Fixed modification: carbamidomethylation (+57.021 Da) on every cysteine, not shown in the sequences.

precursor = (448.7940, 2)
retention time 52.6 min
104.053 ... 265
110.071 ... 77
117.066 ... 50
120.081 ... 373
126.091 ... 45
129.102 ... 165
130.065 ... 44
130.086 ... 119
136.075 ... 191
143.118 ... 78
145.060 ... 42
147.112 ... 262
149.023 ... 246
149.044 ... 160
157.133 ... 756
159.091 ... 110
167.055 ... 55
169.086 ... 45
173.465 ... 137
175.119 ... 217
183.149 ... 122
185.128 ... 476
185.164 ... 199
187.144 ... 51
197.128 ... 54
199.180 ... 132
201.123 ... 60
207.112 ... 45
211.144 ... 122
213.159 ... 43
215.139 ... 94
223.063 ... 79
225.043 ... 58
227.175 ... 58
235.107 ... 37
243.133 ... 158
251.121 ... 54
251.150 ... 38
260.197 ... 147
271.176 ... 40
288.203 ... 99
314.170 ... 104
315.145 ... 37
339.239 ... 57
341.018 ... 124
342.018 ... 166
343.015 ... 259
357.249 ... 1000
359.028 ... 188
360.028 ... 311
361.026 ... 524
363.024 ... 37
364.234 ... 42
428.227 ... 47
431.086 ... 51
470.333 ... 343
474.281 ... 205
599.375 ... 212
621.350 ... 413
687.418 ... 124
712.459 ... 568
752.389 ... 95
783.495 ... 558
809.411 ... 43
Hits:
#1 IALELPLK - 0.99
Modifications: none
Intensity explained: 43%
Stretches of unproven order: none
Matched peaks:
y1-H2O: 129.10
y1-NH3: 130.09
y1: 147.11
a2: 157.13
b2: 185.13
y2: 260.20
internal ALE: 314.17
y3-H2O: 339.24
y3: 357.25
y4: 470.33
y5: 599.38
y6: 712.46
y7: 783.50

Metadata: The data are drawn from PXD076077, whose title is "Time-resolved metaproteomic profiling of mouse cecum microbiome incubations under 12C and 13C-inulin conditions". Enzyme: trypsin. Fragment spectra were generated by HCD and measured on Orbitrap Fusion.